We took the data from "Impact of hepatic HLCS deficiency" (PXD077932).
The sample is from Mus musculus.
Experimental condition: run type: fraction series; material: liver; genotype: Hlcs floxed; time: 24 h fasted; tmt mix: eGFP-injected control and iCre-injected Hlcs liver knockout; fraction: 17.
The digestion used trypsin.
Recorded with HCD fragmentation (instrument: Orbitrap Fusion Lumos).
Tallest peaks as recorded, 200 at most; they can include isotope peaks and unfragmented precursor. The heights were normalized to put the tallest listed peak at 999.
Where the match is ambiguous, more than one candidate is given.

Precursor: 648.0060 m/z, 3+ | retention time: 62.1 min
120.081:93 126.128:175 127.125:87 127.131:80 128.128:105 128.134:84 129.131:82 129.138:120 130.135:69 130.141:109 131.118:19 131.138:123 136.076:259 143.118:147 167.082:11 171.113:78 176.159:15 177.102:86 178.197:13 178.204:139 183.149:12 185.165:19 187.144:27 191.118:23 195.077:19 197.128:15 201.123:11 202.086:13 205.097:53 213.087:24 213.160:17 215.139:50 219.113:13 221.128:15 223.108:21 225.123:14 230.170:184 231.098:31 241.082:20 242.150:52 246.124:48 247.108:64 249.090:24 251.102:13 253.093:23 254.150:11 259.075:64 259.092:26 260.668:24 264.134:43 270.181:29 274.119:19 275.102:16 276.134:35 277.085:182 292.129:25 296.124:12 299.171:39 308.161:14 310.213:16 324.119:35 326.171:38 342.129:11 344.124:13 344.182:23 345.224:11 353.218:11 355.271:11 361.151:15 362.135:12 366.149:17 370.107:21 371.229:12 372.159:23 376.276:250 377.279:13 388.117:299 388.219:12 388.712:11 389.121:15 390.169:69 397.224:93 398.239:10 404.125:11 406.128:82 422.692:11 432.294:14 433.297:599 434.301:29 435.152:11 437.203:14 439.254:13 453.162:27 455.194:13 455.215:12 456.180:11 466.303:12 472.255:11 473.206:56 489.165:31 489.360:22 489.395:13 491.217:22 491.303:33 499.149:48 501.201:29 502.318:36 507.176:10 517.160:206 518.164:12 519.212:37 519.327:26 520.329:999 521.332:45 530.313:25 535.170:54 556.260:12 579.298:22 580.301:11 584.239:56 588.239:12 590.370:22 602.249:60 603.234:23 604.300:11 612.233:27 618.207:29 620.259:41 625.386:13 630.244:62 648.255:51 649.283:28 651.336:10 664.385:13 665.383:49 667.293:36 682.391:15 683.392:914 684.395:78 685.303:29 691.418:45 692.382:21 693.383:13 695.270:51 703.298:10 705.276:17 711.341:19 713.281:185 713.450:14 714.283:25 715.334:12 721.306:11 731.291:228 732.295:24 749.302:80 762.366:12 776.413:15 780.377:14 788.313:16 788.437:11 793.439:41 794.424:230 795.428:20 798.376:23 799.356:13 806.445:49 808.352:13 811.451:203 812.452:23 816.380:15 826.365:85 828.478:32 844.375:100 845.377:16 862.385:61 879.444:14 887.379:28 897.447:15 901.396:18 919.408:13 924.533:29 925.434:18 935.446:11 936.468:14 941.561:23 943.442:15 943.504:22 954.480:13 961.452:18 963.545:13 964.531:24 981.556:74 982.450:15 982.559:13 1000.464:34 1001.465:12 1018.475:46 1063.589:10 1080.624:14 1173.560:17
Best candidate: EEM[Oxidation]ELTLVGLQYSGK[TMT6plex] (0.99)
Precursor error: -0.3 ppm | Matched intensity: 73% | Backbone bonds with an ion: 12 of 14 | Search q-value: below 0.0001 | Residues the ladder does not order: L5-T6
Assigned peaks: 376.276 is y1, 433.297 is y2, 520.329 is y3, 260.668 is y3(2+), 683.392 is y4, 811.451 is y5, 924.533 is y6, 981.556 is y7, 1080.624 is y8, 259.092 is b2, 406.128 is b3, 535.170 is b4, 749.302 is b6, 862.385 is b7, 961.452 is b8, 1018.475 is b9, 502.318 is y3-H2O, 665.383 is y4-H2O, 793.439 is y5-H2O, 794.424 is y5-NH3, 397.224 is y5-H2O(2+), 963.545 is y7-H2O, 964.531 is y7-NH3, 1063.589 is y8-NH3, 241.082 is b2-H2O, 342.129 is b3-CH4SO, 388.117 is b3-H2O, 517.160 is b4-H2O, 630.244 is b5-H2O, 685.303 is b6-CH4SO, 731.291 is b6-H2O, 844.375 is b7-H2O, 943.442 is b8-H2O, 954.480 is b9-CH4SO, 1000.464 is b9-H2O, 231.098 is a2, 507.176 is a4, 721.306 is a6, 143.118 is int GL-CO, 171.113 is int GL, 185.165 is int LV-CO, 187.144 is int LT-CO, 197.128 is int LT-H2O, 213.160 is int LV, 215.139 is int LT, 223.108 is int YS-CO, 242.150 is int LQ, 249.090 is int EM[Oxidation]-CO, 251.102 is int YS, 259.075 is int EM[Oxidation]-H2O, 264.134 is int QY-CO, 270.181 is int LVG, 277.085 is int EM[Oxidation], 292.129 is int QY, 299.171 is int GLQ, 326.171 is int ELT-H2O, 344.182 is int ELT, 371.229 is int TLVG, 372.159 is int M[Oxidation]EL-H2O, 390.169 is int M[Oxidation]EL, 398.239 is int VGLQ, 491.217 is int M[Oxidation]ELT, 519.212 is int EM[Oxidation]EL, 136.076 is immonium Y, 230.170 is tag ion, 126.128 is tag reporter, 127.125 is tag reporter, 127.131 is tag reporter, 128.128 is tag reporter, 128.134 is tag reporter, 129.131 is tag reporter, 129.138 is tag reporter, 130.135 is tag reporter, 130.141 is tag reporter, 131.138 is tag reporter, 377.279 is y1 isotope, 389.121 is b3-H2O isotope, 434.301 is y2 isotope, 518.164 is b4-H2O isotope, 521.332 is y3 isotope, 684.395 is y4 isotope, 732.295 is b6-H2O isotope, 795.428 is y5-NH3 isotope, 812.452 is y5 isotope, 845.377 is b7-H2O isotope, 982.559 is y7 isotope, 1001.465 is b9-H2O isotope